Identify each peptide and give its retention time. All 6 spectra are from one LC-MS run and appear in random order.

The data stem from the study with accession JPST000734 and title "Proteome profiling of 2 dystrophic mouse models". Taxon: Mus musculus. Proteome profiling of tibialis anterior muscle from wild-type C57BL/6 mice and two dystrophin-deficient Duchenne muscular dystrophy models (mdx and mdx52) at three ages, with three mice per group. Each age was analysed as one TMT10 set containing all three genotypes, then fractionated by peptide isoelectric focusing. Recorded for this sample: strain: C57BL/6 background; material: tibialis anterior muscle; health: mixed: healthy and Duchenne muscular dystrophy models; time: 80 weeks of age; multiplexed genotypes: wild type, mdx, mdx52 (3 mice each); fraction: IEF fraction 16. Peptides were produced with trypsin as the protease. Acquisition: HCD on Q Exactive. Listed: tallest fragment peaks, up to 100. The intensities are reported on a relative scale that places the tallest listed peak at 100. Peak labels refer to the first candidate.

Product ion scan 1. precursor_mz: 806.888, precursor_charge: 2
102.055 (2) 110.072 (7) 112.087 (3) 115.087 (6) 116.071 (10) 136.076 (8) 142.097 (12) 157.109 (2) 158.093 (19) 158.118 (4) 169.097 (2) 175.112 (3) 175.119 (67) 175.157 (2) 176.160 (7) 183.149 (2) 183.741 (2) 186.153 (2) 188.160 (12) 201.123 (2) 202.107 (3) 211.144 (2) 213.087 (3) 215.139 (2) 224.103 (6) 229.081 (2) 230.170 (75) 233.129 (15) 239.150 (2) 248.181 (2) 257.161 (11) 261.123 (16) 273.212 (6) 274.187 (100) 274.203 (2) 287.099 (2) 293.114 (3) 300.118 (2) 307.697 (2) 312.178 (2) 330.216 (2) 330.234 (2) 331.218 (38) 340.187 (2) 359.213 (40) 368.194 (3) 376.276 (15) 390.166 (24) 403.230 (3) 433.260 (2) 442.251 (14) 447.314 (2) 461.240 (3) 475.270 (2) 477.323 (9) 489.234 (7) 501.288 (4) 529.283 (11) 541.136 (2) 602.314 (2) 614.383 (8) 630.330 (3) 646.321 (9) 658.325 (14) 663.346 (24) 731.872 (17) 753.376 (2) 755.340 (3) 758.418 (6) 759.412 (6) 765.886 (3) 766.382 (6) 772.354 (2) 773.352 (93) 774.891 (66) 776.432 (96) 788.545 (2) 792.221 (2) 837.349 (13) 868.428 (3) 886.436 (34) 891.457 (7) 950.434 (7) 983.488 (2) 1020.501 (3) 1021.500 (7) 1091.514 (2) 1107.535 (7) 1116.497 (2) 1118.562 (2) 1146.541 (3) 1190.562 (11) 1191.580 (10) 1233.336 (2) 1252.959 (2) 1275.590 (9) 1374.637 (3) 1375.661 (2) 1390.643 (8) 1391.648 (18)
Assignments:
* 175.119 = y1 +R
* 274.187 = y2 +V
* 403.230 = y3 +E
* 663.346 = y5 +PY
* 776.432 = y6 +L
* 891.457 = y7 +D
* 1020.501 = y8 +E
* 1107.535 = y9 +S
* 359.213 = b1 +[TMT6plex]-E
* 837.349 = b5
* 950.434 = b6 +L
* 157.109 = y1-18
* 158.093 = y1-17
* 257.161 = y2-17
* 646.321 = y5-17
* 758.418 = y6-18
* 1190.562 = y10-64
* 442.251 = b2-64
* 529.283 = b3-64
* 658.325 = b4-64
* 773.352 = b5-64
* 886.436 = b6-64
* 983.488 = b7-64
* 1275.590 = b9-64
* 331.218 = a1
* 774.891 = p-64^2
* 183.149 = LP-28 internal
* 211.144 = LP internal
* 233.129 = PY-28 internal
* 261.123 = PY internal
* 293.114 = YE internal
* 390.166 = PYE internal
* 489.234 = DLPY internal
* 102.055 = E immonium
* 112.087 = R-17 immonium
* 136.076 = Y immonium
* 230.170 = whole tag
Suggested sequence: [TMT6plex]-EM[Oxidation]SEDLPYEVR, probability 0.99
Recorded at 35.8 min

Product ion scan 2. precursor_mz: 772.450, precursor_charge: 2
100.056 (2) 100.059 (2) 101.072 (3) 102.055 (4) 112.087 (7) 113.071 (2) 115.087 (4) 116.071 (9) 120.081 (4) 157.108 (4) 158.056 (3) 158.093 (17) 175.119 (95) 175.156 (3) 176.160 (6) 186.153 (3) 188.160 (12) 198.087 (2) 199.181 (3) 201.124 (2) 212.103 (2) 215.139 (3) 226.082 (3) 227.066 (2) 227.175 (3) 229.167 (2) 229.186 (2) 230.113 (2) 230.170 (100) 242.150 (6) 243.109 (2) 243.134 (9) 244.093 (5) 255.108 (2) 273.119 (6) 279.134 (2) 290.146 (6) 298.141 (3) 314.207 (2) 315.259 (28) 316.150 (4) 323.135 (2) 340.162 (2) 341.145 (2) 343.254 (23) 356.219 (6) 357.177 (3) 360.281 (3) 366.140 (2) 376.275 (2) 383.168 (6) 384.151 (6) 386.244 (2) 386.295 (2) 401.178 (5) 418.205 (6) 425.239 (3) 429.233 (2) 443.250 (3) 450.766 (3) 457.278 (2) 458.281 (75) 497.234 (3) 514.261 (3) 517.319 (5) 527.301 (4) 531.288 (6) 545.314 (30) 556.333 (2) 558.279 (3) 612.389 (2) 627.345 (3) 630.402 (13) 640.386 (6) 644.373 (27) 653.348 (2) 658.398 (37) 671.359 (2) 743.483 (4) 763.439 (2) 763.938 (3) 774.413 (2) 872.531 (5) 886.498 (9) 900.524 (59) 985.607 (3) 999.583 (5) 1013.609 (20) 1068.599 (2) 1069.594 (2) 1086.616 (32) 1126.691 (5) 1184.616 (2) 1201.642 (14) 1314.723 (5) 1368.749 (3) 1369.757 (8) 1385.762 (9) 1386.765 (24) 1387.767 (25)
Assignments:
* 175.119 = y1 +R
* 290.146 = y2 +D
* 418.205 = y3 +Q
* 531.288 = y4 +L
* 644.373 = y5 +L
* 886.498 = y7 +LE
* 999.583 = y8 +L
* 1086.616 = y9 +S
* 1201.642 = y10 +D
* 343.254 = b1 +[TMT6plex]-I
* 458.281 = b2 +D
* 545.314 = b3 +S
* 658.398 = b4 +L
* 900.524 = b6 +LE
* 1013.609 = b7 +L
* 1126.691 = b8 +L
* 157.108 = y1-18
* 158.093 = y1-17
* 273.119 = y2-17
* 401.178 = y3-17
* 514.261 = y4-17
* 627.345 = y5-17
* 1068.599 = y9-18
* 1069.594 = y9-17
* 1184.616 = y10-17
* 527.301 = b3-18
* 640.386 = b4-18
* 315.259 = a1
* 517.319 = a3
* 630.402 = a4
* 872.531 = a6
* 985.607 = a7
* 763.439 = p-18^2
* 763.938 = p-17^2
* 199.181 = LL-28 internal
* 201.124 = SL internal
* 215.139 = LE-28 internal
* 227.175 = LL internal
* 242.150 = LQ internal
* 243.134 = LE internal
* 244.093 = QD internal
* 298.141 = DSL-18 internal
* 314.207 = SLL internal
* 316.150 = DSL internal
* 356.219 = LLE internal
* 357.177 = LQD internal
* 429.233 = DSLL internal
* 443.250 = SLLE internal
* 101.072 = Q immonium
* 102.055 = E immonium
* 112.087 = R-17 immonium
* 230.170 = whole tag
Suggested sequence: [TMT6plex]-IDSLLELLQDR, probability 0.99
Recorded at 61.1 min

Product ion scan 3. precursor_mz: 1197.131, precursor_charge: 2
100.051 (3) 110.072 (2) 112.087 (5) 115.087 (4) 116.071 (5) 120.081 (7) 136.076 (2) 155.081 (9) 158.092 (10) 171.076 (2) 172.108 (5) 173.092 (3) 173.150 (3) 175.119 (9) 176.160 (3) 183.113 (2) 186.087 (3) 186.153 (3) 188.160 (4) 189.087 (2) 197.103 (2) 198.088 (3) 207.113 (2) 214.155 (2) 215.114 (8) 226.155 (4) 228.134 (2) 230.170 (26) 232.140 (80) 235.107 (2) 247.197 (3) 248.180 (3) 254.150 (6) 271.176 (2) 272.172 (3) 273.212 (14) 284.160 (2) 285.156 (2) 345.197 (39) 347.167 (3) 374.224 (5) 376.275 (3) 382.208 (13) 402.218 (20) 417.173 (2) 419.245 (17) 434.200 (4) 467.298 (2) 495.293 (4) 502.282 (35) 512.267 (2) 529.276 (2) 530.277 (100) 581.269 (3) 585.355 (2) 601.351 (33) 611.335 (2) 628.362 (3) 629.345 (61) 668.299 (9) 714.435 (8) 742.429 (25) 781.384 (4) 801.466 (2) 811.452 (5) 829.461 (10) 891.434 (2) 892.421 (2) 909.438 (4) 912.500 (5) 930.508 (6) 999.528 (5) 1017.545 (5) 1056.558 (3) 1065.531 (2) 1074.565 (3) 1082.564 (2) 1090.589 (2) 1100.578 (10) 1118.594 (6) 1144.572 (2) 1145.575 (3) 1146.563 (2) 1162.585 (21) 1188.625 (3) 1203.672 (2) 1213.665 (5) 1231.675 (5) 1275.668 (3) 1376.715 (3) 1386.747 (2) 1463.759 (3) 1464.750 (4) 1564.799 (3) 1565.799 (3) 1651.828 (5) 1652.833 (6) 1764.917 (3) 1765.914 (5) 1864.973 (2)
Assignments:
* 175.119 = y1 +R
* 232.140 = y2 +G
* 347.167 = y3 +D
* 434.200 = y4 +S
* 581.269 = y5 +F
* 668.299 = y6 +S
* 781.384 = y7 +I
* 909.438 = y8 +Q
* 1065.531 = y10 +GV
* 1162.585 = y11 +P
* 1275.668 = y12 +L
* 1376.715 = y13 +T
* 1463.759 = y14 +S
* 1564.799 = y15 +T
* 1651.828 = y16 +S
* 1764.917 = y17 +I
* 345.197 = b1 +[TMT6plex]-D
* 402.218 = b2 +G
* 530.277 = b3 +Q
* 629.345 = b4 +V
* 742.429 = b5 +I
* 829.461 = b6 +S
* 930.508 = b7 +T
* 1017.545 = b8 +S
* 1118.594 = b9 +T
* 1231.675 = b10 +L
* 158.092 = y1-17
* 215.114 = y2-17
* 417.173 = y4-17
* 891.434 = y8-18
* 892.421 = y8-17
* 1144.572 = y11-18
* 512.267 = b3-18
* 611.335 = b4-18
* 811.452 = b6-18
* 912.500 = b7-18
* 999.528 = b8-18
* 1100.578 = b9-18
* 1213.665 = b10-18
* 374.224 = a2
* 502.282 = a3
* 601.351 = a4
* 714.435 = a5
* 801.466 = a6
* 1090.589 = a9
* 1203.672 = a10
* 1188.625 = p-17^2
* 155.081 = PG internal
* 171.076 = ST-18 internal
* 186.087 = GQ internal
* 189.087 = ST internal
* 207.113 = SF-28 internal
* 228.134 = QV internal
* 235.107 = SF internal
* 254.150 = PGV internal
* 285.156 = GQV internal
* 382.208 = PGVQ internal
* 495.293 = PGVQI internal
* 112.087 = R-17 immonium
* 120.081 = F immonium
* 230.170 = whole tag
* 1145.575 = y11-18 isotope
* 1464.750 = y14 isotope
* 1565.799 = y15 isotope
* 1652.833 = y16 isotope
* 1765.914 = y17 isotope
Suggested sequence: [TMT6plex]-DGQVISTSTLPGVQISFSDGR, probability 0.99
Recorded at 54.6 min

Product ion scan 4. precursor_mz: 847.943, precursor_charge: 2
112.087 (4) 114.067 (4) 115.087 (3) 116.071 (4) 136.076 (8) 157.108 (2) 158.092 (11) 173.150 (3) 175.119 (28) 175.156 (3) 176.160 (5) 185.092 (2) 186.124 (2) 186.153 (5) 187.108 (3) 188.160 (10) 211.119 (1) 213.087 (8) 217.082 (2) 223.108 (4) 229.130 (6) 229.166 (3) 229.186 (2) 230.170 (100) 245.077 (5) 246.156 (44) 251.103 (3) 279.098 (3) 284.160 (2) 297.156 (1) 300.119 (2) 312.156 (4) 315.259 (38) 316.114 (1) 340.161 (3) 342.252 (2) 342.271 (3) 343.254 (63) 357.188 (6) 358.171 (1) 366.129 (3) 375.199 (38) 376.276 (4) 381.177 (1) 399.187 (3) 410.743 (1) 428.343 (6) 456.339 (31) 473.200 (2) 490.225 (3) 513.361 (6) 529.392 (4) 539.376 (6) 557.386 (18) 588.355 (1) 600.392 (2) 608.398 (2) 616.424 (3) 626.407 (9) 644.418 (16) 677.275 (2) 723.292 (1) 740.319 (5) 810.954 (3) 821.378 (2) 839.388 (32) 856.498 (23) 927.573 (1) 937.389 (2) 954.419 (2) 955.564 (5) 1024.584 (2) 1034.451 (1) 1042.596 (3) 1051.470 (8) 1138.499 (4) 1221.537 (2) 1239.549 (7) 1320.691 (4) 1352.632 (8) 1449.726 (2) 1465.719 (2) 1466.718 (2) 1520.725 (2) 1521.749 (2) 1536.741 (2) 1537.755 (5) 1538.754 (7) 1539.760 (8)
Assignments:
* 175.119 = y1 +R
* 246.156 = y2 +A
* 375.199 = y3 +E
* 490.225 = y4 +D
* 740.319 = y6 +SY
* 839.388 = y7 +V
* 954.419 = y8 +D
* 1051.470 = y9 +P
* 1138.499 = y10 +S
* 1239.549 = y11 +T
* 1352.632 = y12 +L
* 343.254 = b1 +[TMT6plex]-L
* 456.339 = b2 +L
* 557.386 = b3 +T
* 644.418 = b4 +S
* 856.498 = b6 +PD
* 955.564 = b7 +V
* 1042.596 = b8 +S
* 1320.691 = b10 +YD
* 1449.726 = b11 +E
* 157.108 = y1-18
* 158.092 = y1-17
* 229.130 = y2-17
* 357.188 = y3-18
* 358.171 = y3-17
* 473.200 = y4-17
* 723.292 = y6-17
* 821.378 = y7-18
* 937.389 = y8-17
* 1034.451 = y9-17
* 1221.537 = y11-18
* 539.376 = b3-18
* 626.407 = b4-18
* 1024.584 = b8-18
* 315.259 = a1
* 428.343 = a2
* 529.392 = a3
* 616.424 = a4
* 927.573 = a7
* 185.092 = SP internal
* 187.108 = VS internal
* 213.087 = PD internal
* 217.082 = DE-28 internal
* 223.108 = SY-28 internal
* 245.077 = DE internal
* 251.103 = SY internal
* 279.098 = YD internal
* 300.119 = SPD internal
* 312.156 = PDV internal
* 316.114 = DEA internal
* 366.129 = SYD internal
* 399.187 = SPDV internal
* 677.275 = PDVSYD internal
* 112.087 = R-17 immonium
* 136.076 = Y immonium
* 230.170 = whole tag
Suggested sequence: [TMT6plex]-LLTSPDVSYDEAR, probability 0.99
Recorded at 44.6 min

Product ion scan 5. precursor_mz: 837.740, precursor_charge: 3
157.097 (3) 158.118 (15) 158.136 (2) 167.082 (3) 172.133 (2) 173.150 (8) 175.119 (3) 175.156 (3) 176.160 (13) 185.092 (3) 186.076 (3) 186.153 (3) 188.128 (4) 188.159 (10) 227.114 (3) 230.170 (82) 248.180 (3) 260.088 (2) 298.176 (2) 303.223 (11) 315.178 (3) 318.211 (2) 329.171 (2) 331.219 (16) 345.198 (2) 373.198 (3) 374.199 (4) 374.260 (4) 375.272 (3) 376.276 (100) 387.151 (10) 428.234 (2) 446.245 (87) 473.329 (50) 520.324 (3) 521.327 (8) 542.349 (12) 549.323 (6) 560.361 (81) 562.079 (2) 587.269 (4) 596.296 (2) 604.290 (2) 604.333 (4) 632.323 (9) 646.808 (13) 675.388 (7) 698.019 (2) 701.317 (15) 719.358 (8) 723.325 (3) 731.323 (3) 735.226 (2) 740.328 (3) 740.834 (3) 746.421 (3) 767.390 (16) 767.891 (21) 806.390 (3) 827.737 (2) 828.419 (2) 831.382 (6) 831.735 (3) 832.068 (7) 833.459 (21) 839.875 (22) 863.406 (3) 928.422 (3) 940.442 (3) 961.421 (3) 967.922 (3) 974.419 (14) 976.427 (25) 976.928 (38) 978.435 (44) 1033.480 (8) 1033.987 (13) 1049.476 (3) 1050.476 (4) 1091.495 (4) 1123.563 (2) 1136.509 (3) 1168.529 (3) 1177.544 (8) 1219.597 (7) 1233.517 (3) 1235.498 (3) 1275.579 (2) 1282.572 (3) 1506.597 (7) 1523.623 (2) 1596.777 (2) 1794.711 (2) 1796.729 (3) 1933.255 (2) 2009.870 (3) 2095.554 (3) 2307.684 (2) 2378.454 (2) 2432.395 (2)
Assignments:
* 376.276 = y1 +K[TMT6plex]
* 473.329 = y2 +P
* 560.361 = y3 +S
* 675.388 = y4 +D
* 746.421 = y5 +A
* 833.459 = y6 +S
* 1219.597 = y10
* 767.390 = y13^2 +ASR
* 940.442 = y17^2
* 1033.480 = y18^2 +W
* 331.219 = b1 +[TMT6plex]-T
* 446.245 = b2 +D
* 632.323 = b3 +W
* 719.358 = b4 +S
* 806.390 = b5 +S
* 863.406 = b6 +G
* 978.435 = b7 +D
* 1049.476 = b8 +A
* 1136.509 = b9 +S
* 646.808 = b10^2 +R
* 839.875 = b14^2
* 976.427 = b17^2 +SAD
* 542.349 = y3-18
* 428.234 = b2-18
* 1275.579 = b10-17
* 967.922 = b17-17^2
* 303.223 = a1
* 604.333 = a3
* 831.735 = p-18^3
* 832.068 = p-17^3
* 157.097 = PS-28 internal
* 167.082 = PS-18 internal
* 185.092 = PS internal
* 260.088 = SGD internal
* 315.178 = ASR internal
* 387.151 = PSSD internal
* 230.170 = whole tag
* 767.891 = y13^2 isotope
* 976.928 = b17^2 isotope
* 1033.987 = y18^2 isotope
* 1050.476 = b8 isotope
Suggested sequence: [TMT6plex]-TDWSSGDASRPSSDSADSPK[TMT6plex], probability 0.99
Recorded at 26.8 min

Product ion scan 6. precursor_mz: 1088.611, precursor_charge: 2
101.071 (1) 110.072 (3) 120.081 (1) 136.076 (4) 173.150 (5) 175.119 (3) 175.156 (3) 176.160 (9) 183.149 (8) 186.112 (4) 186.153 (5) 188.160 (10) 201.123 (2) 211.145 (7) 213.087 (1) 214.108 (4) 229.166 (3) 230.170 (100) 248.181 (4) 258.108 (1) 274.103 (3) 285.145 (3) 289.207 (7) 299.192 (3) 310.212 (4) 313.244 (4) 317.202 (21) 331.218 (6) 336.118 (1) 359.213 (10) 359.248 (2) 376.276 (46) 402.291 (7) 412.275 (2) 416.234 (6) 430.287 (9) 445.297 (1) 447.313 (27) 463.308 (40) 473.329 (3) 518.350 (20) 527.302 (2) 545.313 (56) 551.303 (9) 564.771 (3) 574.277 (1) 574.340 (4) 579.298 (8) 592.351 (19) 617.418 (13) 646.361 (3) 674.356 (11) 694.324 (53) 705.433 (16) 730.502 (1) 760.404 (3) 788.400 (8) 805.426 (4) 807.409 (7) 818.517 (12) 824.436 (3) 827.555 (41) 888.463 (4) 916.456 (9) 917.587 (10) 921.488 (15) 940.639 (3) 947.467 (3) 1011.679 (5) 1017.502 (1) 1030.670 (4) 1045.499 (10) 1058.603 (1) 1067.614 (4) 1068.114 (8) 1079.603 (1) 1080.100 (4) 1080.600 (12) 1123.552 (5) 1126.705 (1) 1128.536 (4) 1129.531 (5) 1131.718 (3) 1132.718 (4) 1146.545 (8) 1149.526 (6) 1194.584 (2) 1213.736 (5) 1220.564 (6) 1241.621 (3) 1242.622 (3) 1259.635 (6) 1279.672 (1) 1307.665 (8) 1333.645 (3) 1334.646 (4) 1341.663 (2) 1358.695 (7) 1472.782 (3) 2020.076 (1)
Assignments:
* 376.276 = y1 +K[TMT6plex]
* 463.308 = y2 +S
* 592.351 = y3 +E
* 705.433 = y4 +L
* 818.517 = y5 +L
* 917.587 = y6 +V
* 1030.670 = y7 +I
* 1131.718 = y8 +T
* 317.202 = b1 +[TMT6plex]-S
* 430.287 = b2 +L
* 545.313 = b3 +D
* 674.356 = b4 +E
* 788.400 = b5 +N
* 916.456 = b6 +Q
* 1045.499 = b7 +E
* 1146.545 = b8 +T
* 1259.635 = b9 +I
* 1358.695 = b10 +V
* 359.248 = y1-17
* 445.297 = y2-18
* 574.340 = y3-18
* 412.275 = b2-18
* 527.302 = b3-18
* 1128.536 = b8-18
* 1129.531 = b8-17
* 1241.621 = b9-18
* 1341.663 = b10-17
* 289.207 = a1
* 402.291 = a2
* 646.361 = a4
* 760.404 = a5
* 888.463 = a6
* 1017.502 = a7
* 1079.603 = p-18^2
* 1080.100 = p-17^2
* 101.071 = Q immonium
* 230.170 = whole tag
* 1132.718 = y8 isotope
* 1242.622 = b9-18 isotope
Suggested sequence: [TMT6plex]-SLDENQETIVLLESK[TMT6plex], probability 0.99
Recorded at 53.4 min